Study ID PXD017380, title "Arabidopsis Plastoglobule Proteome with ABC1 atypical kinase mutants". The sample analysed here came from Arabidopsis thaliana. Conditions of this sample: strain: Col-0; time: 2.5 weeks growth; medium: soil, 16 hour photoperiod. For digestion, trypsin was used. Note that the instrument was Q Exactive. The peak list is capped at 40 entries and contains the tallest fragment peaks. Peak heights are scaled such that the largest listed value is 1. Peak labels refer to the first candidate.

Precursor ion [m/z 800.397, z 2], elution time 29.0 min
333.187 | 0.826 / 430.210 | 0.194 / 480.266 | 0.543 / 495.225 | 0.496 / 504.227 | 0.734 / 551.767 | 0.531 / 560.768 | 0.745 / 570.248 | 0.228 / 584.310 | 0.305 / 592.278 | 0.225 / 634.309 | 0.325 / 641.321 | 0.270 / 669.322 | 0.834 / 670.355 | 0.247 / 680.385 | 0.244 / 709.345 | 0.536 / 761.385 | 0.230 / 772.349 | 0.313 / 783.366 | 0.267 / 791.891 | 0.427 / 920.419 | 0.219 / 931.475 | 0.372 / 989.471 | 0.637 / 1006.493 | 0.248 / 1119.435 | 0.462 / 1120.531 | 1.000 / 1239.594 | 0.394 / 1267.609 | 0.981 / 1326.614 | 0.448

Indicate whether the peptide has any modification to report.
Modifications to report: none.

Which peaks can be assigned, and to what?
333.19 = y2 | 480.27 = y3 | 495.23 = b10-18^2 | 504.23 = b10^2 | 551.77 = b11-18^2 | 560.77 = b11^2 | 570.25 = b6 | 584.31 = y9^2 | 634.31 = b12^2 | 641.32 = y11^2 | 669.32 = b7 | 680.39 = y5 | 783.37 = b8 | 791.89 = prec-17^2 | 920.42 = b9 | 931.48 = y7 | 1120.53 = b11 | 1267.61 = b12

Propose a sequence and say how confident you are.
FNGGGHVNHSIFWK
Match probability: 0.99